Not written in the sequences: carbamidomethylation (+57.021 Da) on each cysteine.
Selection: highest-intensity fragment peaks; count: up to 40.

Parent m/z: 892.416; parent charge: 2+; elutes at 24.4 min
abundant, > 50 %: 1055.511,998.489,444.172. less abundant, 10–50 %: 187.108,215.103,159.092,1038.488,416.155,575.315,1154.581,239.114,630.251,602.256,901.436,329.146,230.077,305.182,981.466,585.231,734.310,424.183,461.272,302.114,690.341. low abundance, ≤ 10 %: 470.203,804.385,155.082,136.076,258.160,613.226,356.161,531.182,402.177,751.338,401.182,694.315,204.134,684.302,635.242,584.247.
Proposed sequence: no confident match
Measured neutral mass: 1782.817 Da

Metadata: Sample source (organism): Homo sapiens. Sample details: material: sputum. Digestion of the proteins employed trypsin. The instrument was Q Exactive HF.